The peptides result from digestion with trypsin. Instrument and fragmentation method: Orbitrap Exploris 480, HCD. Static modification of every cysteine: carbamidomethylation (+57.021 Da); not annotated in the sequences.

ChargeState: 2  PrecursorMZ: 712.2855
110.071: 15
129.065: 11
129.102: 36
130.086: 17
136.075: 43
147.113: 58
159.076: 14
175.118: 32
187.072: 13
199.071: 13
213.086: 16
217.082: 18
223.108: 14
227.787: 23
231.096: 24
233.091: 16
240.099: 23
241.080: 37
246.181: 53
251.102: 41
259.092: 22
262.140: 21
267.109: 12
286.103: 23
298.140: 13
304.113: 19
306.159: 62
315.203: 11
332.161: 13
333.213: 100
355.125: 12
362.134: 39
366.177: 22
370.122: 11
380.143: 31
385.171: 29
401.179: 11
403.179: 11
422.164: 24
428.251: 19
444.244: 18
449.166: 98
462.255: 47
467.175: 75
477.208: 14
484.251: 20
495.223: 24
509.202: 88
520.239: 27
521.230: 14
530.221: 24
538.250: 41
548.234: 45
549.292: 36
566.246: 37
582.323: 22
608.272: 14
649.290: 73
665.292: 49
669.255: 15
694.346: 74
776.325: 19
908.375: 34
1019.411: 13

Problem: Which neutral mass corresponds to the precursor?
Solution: By the relation M = (m/z − 1.00728) × 2, M is 1422.556 Da.

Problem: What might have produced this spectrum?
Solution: EEEQDQGVSCDK
Chance of being right: 0.99

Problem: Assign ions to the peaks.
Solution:
y1-H2O: 129.102
y1-NH3: 130.086
y1: 147.113
a2: 231.096
b2-H2O: 241.080
b2: 259.092
y2: 262.140
b3-H2O: 370.122
y4: 509.202
y5: 608.272
y6: 665.292
y7-NH3: 776.325
y8: 908.375
y9-NH3: 1019.411